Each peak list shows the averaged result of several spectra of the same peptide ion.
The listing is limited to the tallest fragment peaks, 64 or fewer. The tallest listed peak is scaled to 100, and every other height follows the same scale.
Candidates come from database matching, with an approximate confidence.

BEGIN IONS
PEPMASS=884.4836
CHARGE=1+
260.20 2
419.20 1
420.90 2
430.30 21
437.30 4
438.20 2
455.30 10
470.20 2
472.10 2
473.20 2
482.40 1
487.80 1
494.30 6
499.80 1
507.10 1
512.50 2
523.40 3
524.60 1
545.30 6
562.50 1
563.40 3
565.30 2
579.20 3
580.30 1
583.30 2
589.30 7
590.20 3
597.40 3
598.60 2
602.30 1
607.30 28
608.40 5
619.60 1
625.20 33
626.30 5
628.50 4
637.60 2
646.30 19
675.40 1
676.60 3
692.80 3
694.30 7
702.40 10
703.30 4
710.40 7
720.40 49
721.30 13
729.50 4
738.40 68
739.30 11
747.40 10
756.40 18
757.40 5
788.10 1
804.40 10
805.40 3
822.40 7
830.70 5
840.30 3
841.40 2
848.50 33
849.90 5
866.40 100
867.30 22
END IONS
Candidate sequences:
  HTTDGLLK, almost certain
Formula: C38H65N11O13 | Calculated mass: 883.4763 Da | Share of listed intensity explained: 62% | Backbone bonds with an ion: 5 of 7 | Stretches of unproven order: T3-D4, G5-L6
Interpreted peaks: 430.30 is y4+ | 646.30 is y6+ | 747.40 is y7+ | 455.30 is b4+ | 625.20 is b6+ | 738.40 is b7+ | 607.30 is b6-H2O+ | 720.40 is b7-H2O+ | 866.40 is prec-H2O+ | 608.40 is b6-H2O+ M+1 | 626.30 is b6+ M+1 | 721.30 is b7-H2O+ M+1 | 739.30 is b7+ M+1

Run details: The biological source of the sample is Escherichia coli. Fragmentation | CID. Low-resolution MS/MS; allow 0.5 m/z on fragment masses.